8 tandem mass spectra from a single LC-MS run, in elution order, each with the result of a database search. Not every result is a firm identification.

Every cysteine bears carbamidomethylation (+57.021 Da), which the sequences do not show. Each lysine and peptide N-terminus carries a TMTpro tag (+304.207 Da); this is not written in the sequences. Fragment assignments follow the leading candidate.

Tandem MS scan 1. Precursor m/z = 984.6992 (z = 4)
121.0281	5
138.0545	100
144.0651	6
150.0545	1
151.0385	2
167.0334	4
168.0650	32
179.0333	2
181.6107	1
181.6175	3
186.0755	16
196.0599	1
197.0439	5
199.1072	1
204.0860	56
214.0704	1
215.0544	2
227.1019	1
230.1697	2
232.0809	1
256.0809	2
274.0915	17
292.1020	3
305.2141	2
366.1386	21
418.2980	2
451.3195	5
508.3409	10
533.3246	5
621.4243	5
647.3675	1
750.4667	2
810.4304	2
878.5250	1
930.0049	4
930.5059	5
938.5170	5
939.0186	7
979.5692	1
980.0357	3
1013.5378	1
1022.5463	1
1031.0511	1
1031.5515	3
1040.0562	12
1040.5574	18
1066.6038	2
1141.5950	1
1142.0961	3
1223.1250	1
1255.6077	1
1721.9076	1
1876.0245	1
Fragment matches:
451.3195  y1
508.3409  y2
621.4243  y3
750.4667  y4
878.5250  y5
979.5692  y6
1066.6038  y7
418.2980  b1
533.3246  b2
647.3675  b3
810.4304  b4
1255.6077  b8
138.0545  oxonium HexNAc fragment
144.0651  oxonium HexNAc fragment
168.0650  oxonium HexNAc-2H2O
186.0755  oxonium HexNAc-H2O
204.0860  oxonium HexNAc
274.0915  oxonium NeuAc-H2O
292.1020  oxonium NeuAc
366.1386  oxonium HexHexNAc
938.5170  Y0++
1040.0562  Y1++
1141.5950  Y2++
1876.0245  Y0
305.2141  tag ion
939.0186  Y0++ iso1
1040.5574  Y1++ iso1
1142.0961  Y2++ iso1
Match: LDNYSTQELGK carrying about 2060 Da of N-glycan of unsettled composition, 0.90

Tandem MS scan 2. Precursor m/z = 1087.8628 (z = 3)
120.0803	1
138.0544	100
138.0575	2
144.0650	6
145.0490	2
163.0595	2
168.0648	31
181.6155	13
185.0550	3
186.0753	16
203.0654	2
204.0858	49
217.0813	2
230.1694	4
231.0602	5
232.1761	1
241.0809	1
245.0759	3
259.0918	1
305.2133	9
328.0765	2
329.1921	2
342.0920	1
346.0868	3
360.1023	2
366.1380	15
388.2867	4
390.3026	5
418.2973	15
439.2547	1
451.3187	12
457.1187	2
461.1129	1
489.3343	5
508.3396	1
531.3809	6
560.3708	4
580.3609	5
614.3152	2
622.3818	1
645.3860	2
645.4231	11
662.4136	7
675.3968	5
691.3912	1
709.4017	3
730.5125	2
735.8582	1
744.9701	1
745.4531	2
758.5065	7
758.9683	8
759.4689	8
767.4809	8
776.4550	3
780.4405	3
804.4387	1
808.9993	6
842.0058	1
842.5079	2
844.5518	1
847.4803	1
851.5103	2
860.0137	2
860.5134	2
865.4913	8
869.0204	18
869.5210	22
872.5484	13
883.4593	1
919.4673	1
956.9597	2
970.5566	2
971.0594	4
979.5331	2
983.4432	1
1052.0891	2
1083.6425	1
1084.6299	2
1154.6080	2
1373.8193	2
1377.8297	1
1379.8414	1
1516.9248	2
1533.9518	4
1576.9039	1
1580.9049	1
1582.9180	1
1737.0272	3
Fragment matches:
451.3187  y1
662.4136  y3
776.4550  y4
418.2973  b1
531.3809  b2
645.4231  b3
758.5065  b4
872.5484  b5
1083.6425  b7
645.3860  y3-NH3
390.3026  a1
730.5125  a4
844.5518  a5
138.0544  oxonium HexNAc fragment
144.0650  oxonium HexNAc fragment
168.0648  oxonium HexNAc-2H2O
186.0753  oxonium HexNAc-H2O
204.0858  oxonium HexNAc
366.1380  oxonium HexHexNAc
767.4809  Y0++
869.0204  Y1++
970.5566  Y2++
1533.9518  Y0
1737.0272  Y1
305.2133  tag ion
869.5210  Y1++ iso1
971.0594  Y2++ iso1
Match: LLNINPNK, glycosylated (about 1728 Da of glycan, composition uncertain), 0.90

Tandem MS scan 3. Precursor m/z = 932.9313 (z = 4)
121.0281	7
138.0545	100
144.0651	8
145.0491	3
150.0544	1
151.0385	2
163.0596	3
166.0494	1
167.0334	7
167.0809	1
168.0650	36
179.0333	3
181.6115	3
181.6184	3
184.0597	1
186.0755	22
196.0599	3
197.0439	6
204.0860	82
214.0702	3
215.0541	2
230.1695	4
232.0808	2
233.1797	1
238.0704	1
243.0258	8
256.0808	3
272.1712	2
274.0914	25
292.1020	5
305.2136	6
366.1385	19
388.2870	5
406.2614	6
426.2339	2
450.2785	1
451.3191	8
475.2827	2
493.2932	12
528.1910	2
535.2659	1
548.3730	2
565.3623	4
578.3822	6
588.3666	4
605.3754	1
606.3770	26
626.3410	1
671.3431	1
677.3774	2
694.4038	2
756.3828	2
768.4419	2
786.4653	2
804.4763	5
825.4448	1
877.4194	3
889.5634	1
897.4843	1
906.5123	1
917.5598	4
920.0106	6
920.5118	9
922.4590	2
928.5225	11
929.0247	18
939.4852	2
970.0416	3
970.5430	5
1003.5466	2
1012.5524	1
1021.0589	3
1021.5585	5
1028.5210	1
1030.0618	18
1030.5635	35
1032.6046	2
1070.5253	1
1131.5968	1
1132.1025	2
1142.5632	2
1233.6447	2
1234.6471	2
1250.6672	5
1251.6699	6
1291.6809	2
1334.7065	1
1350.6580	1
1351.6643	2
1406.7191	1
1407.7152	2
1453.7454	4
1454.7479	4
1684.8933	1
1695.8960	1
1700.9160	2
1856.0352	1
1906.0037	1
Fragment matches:
451.3191  y1
565.3623  y2
694.4038  y3
825.4448  y4
939.4852  y5
1250.6672  y8
406.2614  b1
493.2932  b2
606.3770  b3
804.4763  b5
917.5598  b6
1291.6809  b9
677.3774  y3-NH3
922.4590  y5-NH3
1233.6447  y8-NH3
475.2827  b2-H2O
588.3666  b3-H2O
786.4653  b5-H2O
578.3822  a3
889.5634  a6
138.0545  oxonium HexNAc fragment
144.0651  oxonium HexNAc fragment
168.0650  oxonium HexNAc-2H2O
186.0755  oxonium HexNAc-H2O
204.0860  oxonium HexNAc
274.0914  oxonium NeuAc-H2O
292.1020  oxonium NeuAc
366.1385  oxonium HexHexNAc
528.1910  oxonium Hex2HexNAc
928.5225  Y0++
1030.0618  Y1++
1131.5968  Y2++
1856.0352  Y0
426.2339  internal-PTIN
305.2136  tag ion
929.0247  Y0++ iso1
1030.5635  Y1++ iso1
1132.1025  Y2++ iso1
1234.6471  y8-NH3 iso1
1251.6699  y8 iso1
Match: TSIPTINMEN(+1872.65)K, 0.90
PTMs: an N-glycan of composition HexNAc3Hex6NeuAc1 on N10
Chemical formula: C139[13C]14H256N20[15N]4O78S
Intensity explained: 76%
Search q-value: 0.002

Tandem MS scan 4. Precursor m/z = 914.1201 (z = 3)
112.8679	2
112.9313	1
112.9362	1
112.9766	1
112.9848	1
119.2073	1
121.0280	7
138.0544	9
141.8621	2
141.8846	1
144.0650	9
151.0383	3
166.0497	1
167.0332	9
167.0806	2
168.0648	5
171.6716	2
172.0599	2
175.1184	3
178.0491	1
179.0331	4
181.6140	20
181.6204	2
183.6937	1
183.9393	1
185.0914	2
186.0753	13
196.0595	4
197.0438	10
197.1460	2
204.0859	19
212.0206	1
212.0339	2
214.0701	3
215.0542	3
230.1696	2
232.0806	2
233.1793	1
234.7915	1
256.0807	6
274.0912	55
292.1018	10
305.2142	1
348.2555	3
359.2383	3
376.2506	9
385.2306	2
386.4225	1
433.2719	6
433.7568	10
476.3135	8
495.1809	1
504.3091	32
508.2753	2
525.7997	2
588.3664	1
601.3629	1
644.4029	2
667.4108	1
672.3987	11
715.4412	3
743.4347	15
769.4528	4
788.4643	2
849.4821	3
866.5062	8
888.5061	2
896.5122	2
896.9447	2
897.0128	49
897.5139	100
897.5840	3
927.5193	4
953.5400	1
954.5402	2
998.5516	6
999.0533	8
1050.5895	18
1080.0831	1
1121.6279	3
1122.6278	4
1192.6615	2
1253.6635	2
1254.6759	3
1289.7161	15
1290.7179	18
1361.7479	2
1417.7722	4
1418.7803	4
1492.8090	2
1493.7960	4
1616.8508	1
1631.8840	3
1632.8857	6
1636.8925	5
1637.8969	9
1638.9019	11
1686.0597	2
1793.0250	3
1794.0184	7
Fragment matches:
175.1184  y1
359.2383  y3
769.4528  y7
385.2306  y7++
866.5062  y8
433.7568  y8++
953.5400  y9
1050.5895  y10
525.7997  y10++
1289.7161  y13
1417.7722  y15
376.2506  b1
433.2719  b2
504.3091  b3
601.3629  b4
672.3987  b5
743.4347  b6
927.5193  b8
1121.6279  b10
1192.6615  b11
849.4821  y8-NH3
348.2555  a1
476.3135  a3
644.4029  a5
715.4412  a6
138.0544  oxonium HexNAc fragment
144.0650  oxonium HexNAc fragment
168.0648  oxonium HexNAc-2H2O
186.0753  oxonium HexNAc-H2O
204.0859  oxonium HexNAc
274.0912  oxonium NeuAc-H2O
292.1018  oxonium NeuAc
897.0128  Y0++
998.5516  Y1++
1793.0250  Y0
167.0806  internal-PS-H2O
185.0914  internal-PS
508.2753  internal-PPALE
305.2142  tag ion
897.5139  Y0++ iso1
954.5402  y9 iso1
999.0533  Y1++ iso1
1122.6278  b10 iso1
1290.7179  y13 iso1
1418.7803  y15 iso1
Match: AGAPAAPS(+947.32)PPALELAR, 0.90
PTMs: O-linked sugar of composition HexNAc1Hex1NeuAc2 on S8
Chemical formula: C110[13C]7H191N23[15N]2O49
Intensity explained: 74%

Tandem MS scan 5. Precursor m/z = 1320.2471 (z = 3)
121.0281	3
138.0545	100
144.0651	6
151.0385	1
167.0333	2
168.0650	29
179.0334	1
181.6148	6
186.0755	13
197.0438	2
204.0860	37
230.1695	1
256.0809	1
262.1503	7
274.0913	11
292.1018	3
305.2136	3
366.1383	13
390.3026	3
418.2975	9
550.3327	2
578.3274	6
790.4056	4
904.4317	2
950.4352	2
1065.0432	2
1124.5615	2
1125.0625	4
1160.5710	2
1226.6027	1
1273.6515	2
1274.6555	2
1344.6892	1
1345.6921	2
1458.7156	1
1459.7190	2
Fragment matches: no ion series assigned
Match: no peptide assigned

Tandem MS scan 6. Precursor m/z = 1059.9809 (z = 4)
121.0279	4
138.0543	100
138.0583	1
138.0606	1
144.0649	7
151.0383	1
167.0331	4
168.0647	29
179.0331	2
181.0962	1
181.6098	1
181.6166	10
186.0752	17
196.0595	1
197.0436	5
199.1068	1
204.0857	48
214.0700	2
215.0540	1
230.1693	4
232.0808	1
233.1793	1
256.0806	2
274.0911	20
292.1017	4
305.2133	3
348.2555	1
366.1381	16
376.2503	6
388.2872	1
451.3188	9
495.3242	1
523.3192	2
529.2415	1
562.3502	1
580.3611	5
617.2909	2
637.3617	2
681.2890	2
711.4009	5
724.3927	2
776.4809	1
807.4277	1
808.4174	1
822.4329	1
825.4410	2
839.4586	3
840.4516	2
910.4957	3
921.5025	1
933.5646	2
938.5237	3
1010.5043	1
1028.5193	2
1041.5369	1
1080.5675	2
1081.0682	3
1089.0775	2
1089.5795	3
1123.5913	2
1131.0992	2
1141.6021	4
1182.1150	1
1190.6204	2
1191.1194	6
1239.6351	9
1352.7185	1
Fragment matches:
451.3188  y1
580.3611  y2
711.4009  y3
839.4586  y4
910.4957  y5
1041.5369  y6
1239.6351  y8
1352.7185  y9
376.2503  b1
523.3192  b2
637.3617  b3
724.3927  b4
825.4410  b5
938.5237  b6
562.3502  y2-H2O
822.4329  y4-NH3
807.4277  b5-H2O
808.4174  b5-NH3
921.5025  b6-NH3
348.2555  a1
495.3242  a2
138.0543  oxonium HexNAc fragment
144.0649  oxonium HexNAc fragment
168.0647  oxonium HexNAc-2H2O
186.0752  oxonium HexNAc-H2O
204.0857  oxonium HexNAc
274.0911  oxonium NeuAc-H2O
292.1017  oxonium NeuAc
366.1381  oxonium HexHexNAc
1089.0775  Y0++
1190.6204  Y1++
181.0962  internal-PT-H2O
199.1068  internal-PT
529.2415  internal-PTMAQ
305.2133  tag ion
1089.5795  Y0++ iso1
1191.1194  Y1++ iso1
Match: AFNSTLPTMAQMEK plus an N-glycan near 2060 Da; its composition is open, 0.90

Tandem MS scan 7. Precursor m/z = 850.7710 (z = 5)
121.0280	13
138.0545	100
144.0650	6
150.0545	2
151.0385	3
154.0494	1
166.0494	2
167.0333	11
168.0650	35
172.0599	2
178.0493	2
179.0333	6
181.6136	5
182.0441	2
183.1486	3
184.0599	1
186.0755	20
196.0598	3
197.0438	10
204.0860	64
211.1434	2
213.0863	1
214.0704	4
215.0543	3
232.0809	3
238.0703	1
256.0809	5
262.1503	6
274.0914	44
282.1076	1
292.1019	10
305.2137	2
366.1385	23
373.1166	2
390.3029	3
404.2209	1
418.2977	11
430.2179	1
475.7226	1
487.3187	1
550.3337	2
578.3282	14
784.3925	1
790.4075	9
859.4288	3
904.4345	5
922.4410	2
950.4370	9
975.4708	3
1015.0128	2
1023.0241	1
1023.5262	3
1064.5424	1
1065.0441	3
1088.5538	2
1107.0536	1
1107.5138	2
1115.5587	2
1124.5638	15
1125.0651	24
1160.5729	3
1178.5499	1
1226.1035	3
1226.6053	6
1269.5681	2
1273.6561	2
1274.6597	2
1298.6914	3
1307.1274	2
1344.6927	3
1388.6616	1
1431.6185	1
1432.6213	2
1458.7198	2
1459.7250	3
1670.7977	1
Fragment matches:
262.1503  y2
418.2977  b1
578.3282  b2
790.4075  b4
950.4370  b5
1160.5729  b7
1273.6561  b8
1344.6927  b9
390.3029  a1
550.3337  a2
922.4410  a5
138.0545  oxonium HexNAc fragment
144.0650  oxonium HexNAc fragment
168.0650  oxonium HexNAc-2H2O
186.0755  oxonium HexNAc-H2O
204.0860  oxonium HexNAc
274.0914  oxonium NeuAc-H2O
292.1019  oxonium NeuAc
366.1385  oxonium HexHexNAc
1023.0241  Y0++
1124.5638  Y1++
1226.1035  Y2++
1307.1274  Y3++
183.1486  internal-PL-CO
211.1434  internal-PL
213.0863  internal-PD
373.1166  internal-CPD
305.2137  tag ion
1125.0651  Y1++ iso1
1226.6053  Y2++ iso1
1274.6597  b8 iso1
Match: LCPDCPLLAPLN(+2204.77)DSR, 0.90
PTMs: an N-glycan of composition HexNAc4Hex5NeuAc2 on N12
Chemical formula: C165[13C]7H282N28[15N]2O88S2
Intensity explained: 77%
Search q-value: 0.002

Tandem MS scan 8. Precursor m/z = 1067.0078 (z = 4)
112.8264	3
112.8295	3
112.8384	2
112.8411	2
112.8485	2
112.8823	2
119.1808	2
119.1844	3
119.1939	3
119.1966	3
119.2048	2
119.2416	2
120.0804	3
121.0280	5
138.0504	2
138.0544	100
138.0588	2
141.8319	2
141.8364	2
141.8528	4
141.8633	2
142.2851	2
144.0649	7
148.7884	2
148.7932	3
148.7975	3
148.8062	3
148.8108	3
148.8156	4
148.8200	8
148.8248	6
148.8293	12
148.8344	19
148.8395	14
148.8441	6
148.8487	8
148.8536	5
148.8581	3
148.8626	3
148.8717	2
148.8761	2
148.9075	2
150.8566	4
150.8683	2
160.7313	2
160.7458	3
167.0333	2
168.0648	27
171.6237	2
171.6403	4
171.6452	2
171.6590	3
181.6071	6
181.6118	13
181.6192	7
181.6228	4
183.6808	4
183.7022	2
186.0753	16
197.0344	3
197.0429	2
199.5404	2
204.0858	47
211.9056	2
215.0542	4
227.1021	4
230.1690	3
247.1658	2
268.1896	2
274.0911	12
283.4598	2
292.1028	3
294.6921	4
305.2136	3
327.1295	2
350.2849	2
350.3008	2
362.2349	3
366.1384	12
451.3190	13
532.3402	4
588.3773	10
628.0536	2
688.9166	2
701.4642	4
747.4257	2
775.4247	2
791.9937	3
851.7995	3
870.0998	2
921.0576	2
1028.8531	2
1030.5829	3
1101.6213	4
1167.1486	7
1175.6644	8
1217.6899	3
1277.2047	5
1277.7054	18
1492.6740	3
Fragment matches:
451.3190  y1
588.3773  y2
294.6921  y2++
701.4642  y3
1030.5829  y6
1101.6213  y7
362.2349  b1
532.3402  b3
138.0544  oxonium HexNAc fragment
144.0649  oxonium HexNAc fragment
168.0648  oxonium HexNAc-2H2O
186.0753  oxonium HexNAc-H2O
204.0858  oxonium HexNAc
274.0911  oxonium NeuAc-H2O
292.1028  oxonium NeuAc
366.1384  oxonium HexHexNAc
851.7995  Y1+++
1175.6644  Y0++
1277.2047  Y1++
120.0804  Imm-F
305.2136  tag ion
1277.7054  Y1++ iso1
Match: GLGFN(+1913.68)LTELAEAEIHK with an M+1 precursor, 0.90
PTMs: an N-glycan of composition HexNAc4Hex5NeuAc1 on N5
Chemical formula: C167[13C]14H293N27[15N]4O84
Intensity explained: 52%
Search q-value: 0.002

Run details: Taxonomy: Homo sapiens. Sample details: strain: RPE1; material: cells; tmt mix: wild type and Cdh1 mutant, barasertib and untreated. Digestion: trypsin. The measurements used Orbitrap Eclipse as the mass spectrometer and HCD for fragmentation.